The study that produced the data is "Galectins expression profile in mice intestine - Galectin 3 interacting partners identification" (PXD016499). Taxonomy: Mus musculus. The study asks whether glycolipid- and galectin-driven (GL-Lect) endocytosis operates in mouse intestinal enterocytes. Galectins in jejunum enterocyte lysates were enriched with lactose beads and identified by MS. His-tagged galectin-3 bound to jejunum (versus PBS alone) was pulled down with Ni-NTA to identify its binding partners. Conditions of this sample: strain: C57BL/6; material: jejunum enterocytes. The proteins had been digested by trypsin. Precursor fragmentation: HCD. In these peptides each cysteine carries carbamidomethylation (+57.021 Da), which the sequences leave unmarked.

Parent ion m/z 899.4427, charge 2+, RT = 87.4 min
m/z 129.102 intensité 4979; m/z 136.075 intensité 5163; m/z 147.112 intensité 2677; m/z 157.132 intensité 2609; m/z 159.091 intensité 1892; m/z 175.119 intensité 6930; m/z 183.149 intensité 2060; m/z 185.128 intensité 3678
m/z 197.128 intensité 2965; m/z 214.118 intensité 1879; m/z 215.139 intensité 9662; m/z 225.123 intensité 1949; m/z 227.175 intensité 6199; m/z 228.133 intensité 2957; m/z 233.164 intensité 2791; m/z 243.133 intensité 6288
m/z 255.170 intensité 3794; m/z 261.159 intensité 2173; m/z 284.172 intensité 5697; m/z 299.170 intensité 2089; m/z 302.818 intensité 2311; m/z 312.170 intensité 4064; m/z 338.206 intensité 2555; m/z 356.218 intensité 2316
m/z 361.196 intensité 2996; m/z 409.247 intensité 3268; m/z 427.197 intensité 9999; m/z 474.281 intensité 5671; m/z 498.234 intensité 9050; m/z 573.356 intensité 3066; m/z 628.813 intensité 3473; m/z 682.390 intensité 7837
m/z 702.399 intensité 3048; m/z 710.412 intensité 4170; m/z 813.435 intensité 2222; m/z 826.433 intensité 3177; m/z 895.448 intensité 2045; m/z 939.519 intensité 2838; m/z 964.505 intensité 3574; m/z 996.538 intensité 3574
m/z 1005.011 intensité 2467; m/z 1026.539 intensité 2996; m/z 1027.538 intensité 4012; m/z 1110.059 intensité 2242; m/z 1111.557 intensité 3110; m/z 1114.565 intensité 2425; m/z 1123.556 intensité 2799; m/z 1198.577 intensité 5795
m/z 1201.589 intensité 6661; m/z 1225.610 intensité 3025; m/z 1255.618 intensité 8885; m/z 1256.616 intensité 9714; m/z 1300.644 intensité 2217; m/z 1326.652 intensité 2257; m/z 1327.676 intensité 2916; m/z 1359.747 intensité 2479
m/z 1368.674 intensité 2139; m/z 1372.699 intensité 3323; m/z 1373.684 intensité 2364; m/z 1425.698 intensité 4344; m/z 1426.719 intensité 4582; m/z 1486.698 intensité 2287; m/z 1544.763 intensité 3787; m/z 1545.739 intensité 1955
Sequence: [Delta:H(2)C(2)]-VWDAVSGDELMTLAHK
Estimated confidence: 0.35
Lower-ranked matches: something else (0.65)
Measured neutral mass: 1796.871 Da
Explained peaks:
129.102: y1-18
147.112: y1
159.091: imm. W
284.172: y2
312.170: b2
427.197: b3
498.234: b4
1114.565: y10
1201.589: y11
1300.644: y12
1486.698: y14